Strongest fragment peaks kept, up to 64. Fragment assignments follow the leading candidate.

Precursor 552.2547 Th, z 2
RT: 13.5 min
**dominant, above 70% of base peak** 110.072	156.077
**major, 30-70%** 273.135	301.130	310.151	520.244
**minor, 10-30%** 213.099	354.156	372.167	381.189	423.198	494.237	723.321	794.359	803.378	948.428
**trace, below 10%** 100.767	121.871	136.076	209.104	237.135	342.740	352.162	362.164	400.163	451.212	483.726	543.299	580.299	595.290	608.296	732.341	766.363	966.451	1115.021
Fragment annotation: y1+ +H 156.077, y2+ +G 213.099, y3+ +P 310.151, y4+ +A 381.189, y6+ +VD 595.290, y7+ +H 732.341, y8+ +A 803.378, y9+ +Y 966.451, y9++ 483.726, b2+ +HY 301.130, b3+ +A 372.167, b5+ +HV 608.296, b6+ +D 723.321, b6++ 362.164, b7+ +A 794.359, b9+ +PG 948.428, b3-H2O+ 354.156, a2+ 273.135, a5+ 580.299, a7+ 766.363, internal AH 209.104, internal HV 237.135, internal HVD 352.162, internal AHVD 423.198, imm. H 110.072, imm. Y 136.076
Peptide: HYAHVDAPGH
ID confidence: almost certain, 99%
Monoisotopic mass: 1102.4944 Da
Matched intensity: 84%
Cleavages seen: 9 of 9
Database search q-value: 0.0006
Protein: Elongation factor Tu (tuf, P9WNN1)
Protein's organism: Mycobacterium tuberculosis
Neutral mass: 1102.495 Da
Termini: one end was not made by the enzyme

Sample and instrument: The study covers Homo sapiens and Mycobacterium tuberculosis H37Rv. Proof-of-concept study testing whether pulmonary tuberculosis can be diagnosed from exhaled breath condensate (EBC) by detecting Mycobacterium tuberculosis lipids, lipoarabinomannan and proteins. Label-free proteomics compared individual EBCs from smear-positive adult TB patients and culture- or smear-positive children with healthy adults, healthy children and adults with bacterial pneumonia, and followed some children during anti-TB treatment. The proteins were cleaved with trypsin. The mass spectrometer used for acquisition was Q Exactive HF-X.